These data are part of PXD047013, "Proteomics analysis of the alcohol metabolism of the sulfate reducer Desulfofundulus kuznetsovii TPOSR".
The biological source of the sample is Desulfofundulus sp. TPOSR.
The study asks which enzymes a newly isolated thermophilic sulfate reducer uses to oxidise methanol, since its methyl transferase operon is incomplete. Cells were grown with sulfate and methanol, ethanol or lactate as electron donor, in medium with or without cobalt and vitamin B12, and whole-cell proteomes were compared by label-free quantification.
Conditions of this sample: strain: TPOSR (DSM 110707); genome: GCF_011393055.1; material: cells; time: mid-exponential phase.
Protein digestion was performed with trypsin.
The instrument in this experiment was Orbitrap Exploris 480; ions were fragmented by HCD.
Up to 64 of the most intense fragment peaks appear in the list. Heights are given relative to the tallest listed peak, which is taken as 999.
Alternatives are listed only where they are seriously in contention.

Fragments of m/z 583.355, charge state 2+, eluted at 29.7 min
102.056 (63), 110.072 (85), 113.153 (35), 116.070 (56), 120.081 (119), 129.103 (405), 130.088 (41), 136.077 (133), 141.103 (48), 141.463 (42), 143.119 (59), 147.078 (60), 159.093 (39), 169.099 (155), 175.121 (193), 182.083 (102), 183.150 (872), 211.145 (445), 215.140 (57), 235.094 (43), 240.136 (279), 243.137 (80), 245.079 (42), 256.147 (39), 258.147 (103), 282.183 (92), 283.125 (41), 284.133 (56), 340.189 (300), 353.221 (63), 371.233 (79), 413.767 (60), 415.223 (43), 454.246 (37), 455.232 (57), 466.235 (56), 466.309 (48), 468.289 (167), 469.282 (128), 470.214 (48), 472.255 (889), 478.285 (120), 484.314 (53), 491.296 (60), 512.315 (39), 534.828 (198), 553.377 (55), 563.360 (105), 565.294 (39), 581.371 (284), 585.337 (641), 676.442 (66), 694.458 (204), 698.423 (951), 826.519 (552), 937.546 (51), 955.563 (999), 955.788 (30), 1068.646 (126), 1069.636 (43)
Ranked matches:
- PIEKLIPAER [near certain]
Molecular formula: C53H92N14O15
Matched intensity: 83%
Stretches of unproven order: P7-E9
Annotated peaks: y1 +R 175.12, y4 +PAE 472.26, y5 +I 585.34, y6 +L 698.42, y7 +K 826.52, y7^2+ 413.77, y8 +E 955.56, y8^2+ 478.29, y9 +I 1068.65, y9^2+ 534.83, b2 +PI 211.15, b3 +E 340.19, b4 +K 468.29, b5 +L 581.37, b6 +I 694.46, y4-H2O 454.25, y4-NH3 455.23, y8-H2O 937.55, y8-H2O^2+ 469.28, b5-H2O 563.36, b5-H2O^2+ 282.18, b6-H2O 676.44, a2 183.15, a5 553.38, int PA-CO 141.10, int PA 169.10, int IE-CO 215.14, int EK-H2O 240.14, int IE 243.14, int EK 258.15, int IEK-H2O 353.22, int IEK 371.23, int IEKL 484.31, imm. E 102.06